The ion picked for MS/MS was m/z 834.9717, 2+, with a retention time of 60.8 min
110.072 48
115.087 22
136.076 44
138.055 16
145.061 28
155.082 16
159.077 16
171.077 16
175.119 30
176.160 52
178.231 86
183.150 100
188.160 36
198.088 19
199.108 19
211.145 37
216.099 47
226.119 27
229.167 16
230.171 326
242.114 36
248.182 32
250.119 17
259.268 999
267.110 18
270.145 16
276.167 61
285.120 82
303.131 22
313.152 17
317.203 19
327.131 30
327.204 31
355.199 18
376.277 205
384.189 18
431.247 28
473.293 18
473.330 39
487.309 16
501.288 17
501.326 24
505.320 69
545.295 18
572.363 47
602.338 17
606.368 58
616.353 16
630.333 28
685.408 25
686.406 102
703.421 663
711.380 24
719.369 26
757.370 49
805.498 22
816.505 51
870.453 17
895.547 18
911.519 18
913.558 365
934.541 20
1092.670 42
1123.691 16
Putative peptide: SGASVSGPIPLPTEK[TMT6plex], probability 99%
Elemental formula: C71[13C]4H126N17[15N]O24 | Theoretical neutral mass: 1667.9297 Da | Explained intensity: 51% | Bonds covered: 10 of 14 | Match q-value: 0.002 | From protein: Small ribosomal subunit protein uS10 (rpsJ, P21471) | Species: Bacillus subtilis | Observed mass: 1667.929 Da
Marked peaks: 376.277 = y1+, 505.320 = y2+, 606.368 = y3+, 703.421 = y4+, 816.505 = y5+, 913.558 = y6+, 1123.691 = y8+, 145.061 = b2+, 216.099 = b3+, 303.131 = b4+, 487.309 = y2-H2O+, 685.408 = y4-H2O+, 895.547 = y6-H2O+, 198.088 = b3-H2O+, 285.120 = b4-H2O+, 384.189 = b5-H2O+, 155.082 = int GP, 159.077 = int AS, 183.150 = int PI-CO, 199.108 = int PT, 211.145 = int PI, 242.114 = int SGP, 355.199 = int SGPI, 230.171 = whole tag

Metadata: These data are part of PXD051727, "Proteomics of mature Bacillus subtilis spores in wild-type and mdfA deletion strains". Sample origin: Bacillus subtilis PY79. Recorded for this sample: strain: PY79; material: mature spores; extract: high pH reversed-phase peptide fraction; fraction: 3. enzyme=trypsin. Instrument = Orbitrap Fusion.